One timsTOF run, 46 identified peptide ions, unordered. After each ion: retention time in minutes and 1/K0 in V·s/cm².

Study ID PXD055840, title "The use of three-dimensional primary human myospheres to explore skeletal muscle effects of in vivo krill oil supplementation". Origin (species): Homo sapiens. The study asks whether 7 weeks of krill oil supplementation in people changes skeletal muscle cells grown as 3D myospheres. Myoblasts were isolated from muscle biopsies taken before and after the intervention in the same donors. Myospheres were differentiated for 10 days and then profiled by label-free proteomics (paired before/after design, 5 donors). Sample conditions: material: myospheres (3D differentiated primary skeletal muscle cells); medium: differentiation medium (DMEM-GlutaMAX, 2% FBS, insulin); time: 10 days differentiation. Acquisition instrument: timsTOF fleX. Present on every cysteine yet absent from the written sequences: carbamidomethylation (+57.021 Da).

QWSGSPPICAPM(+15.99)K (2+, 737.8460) RT 20.6 min; 1/K0 = 0.954
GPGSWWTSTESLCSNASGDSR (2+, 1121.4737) RT 30.8 min; 1/K0 = 1.170
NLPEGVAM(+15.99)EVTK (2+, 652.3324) RT 21.2 min; 1/K0 = 0.907
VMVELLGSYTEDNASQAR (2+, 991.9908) RT 31.6 min; 1/K0 = 1.120
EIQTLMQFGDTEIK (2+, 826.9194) RT 33.5 min; 1/K0 = 1.040
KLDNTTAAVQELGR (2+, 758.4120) RT 17.9 min; 1/K0 = 0.976
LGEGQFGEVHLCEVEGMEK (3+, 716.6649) RT 28.5 min; 1/K0 = 0.867
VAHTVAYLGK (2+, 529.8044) RT 12.1 min; 1/K0 = 0.860
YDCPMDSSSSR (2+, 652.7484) RT 10.5 min; 1/K0 = 0.890
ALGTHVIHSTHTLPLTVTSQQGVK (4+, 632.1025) RT 19.5 min; 1/K0 = 0.921
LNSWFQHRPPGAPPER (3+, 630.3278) RT 19.0 min; 1/K0 = 0.873
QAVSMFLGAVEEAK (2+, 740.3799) RT 34.1 min; 1/K0 = 0.985
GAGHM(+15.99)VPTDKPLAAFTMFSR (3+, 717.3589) RT 30.4 min; 1/K0 = 0.865
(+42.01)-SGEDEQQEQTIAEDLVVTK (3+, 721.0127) RT 34.1 min; 1/K0 = 0.930
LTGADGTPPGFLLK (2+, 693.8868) RT 30.4 min; 1/K0 = 0.944
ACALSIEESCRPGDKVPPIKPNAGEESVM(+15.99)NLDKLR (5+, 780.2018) RT 25.0 min; 1/K0 = 1.022
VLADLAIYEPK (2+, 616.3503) RT 31.1 min; 1/K0 = 0.926
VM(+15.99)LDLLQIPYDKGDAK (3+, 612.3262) RT 33.0 min; 1/K0 = 0.888
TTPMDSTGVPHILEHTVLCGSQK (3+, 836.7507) RT 30.5 min; 1/K0 = 0.974
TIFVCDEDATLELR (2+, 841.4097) RT 32.2 min; 1/K0 = 1.053
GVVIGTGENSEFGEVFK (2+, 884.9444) RT 32.6 min; 1/K0 = 1.092
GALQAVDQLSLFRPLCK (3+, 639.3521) RT 35.8 min; 1/K0 = 0.874
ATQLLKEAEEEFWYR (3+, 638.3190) RT 35.0 min; 1/K0 = 0.873
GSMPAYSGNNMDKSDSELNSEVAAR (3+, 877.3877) RT 20.0 min; 1/K0 = 0.936
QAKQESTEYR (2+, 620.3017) RT 4.7 min; 1/K0 = 0.872
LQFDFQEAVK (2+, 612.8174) RT 30.8 min; 1/K0 = 0.892
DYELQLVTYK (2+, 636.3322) RT 30.6 min; 1/K0 = 0.902
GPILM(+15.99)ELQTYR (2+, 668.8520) RT 29.2 min; 1/K0 = 0.937
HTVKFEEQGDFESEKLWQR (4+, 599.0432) RT 22.3 min; 1/K0 = 0.863
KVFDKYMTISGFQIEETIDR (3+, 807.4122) RT 32.6 min; 1/K0 = 0.902
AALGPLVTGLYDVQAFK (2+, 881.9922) RT 40.3 min; 1/K0 = 1.107
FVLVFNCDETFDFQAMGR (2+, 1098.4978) RT 41.5 min; 1/K0 = 1.183
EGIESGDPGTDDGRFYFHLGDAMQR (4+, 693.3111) RT 30.5 min; 1/K0 = 0.900
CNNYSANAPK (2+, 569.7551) RT 11.6 min; 1/K0 = 0.859
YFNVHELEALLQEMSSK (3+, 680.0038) RT 42.0 min; 1/K0 = 0.879
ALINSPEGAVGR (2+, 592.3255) RT 19.2 min; 1/K0 = 0.870
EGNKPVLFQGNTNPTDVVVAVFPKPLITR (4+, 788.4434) RT 37.3 min; 1/K0 = 0.993
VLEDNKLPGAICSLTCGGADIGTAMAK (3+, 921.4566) RT 33.2 min; 1/K0 = 0.993
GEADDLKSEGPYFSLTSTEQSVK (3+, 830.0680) RT 28.5 min; 1/K0 = 0.912
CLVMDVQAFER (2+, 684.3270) RT 32.4 min; 1/K0 = 0.941
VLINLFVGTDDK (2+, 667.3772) RT 36.0 min; 1/K0 = 0.944
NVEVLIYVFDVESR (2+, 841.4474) RT 42.0 min; 1/K0 = 1.104
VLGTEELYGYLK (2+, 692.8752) RT 33.2 min; 1/K0 = 0.974
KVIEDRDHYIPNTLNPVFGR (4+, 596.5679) RT 24.9 min; 1/K0 = 0.893
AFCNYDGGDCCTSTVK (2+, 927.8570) RT 15.3 min; 1/K0 = 1.046
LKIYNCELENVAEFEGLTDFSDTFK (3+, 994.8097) RT 40.9 min; 1/K0 = 1.046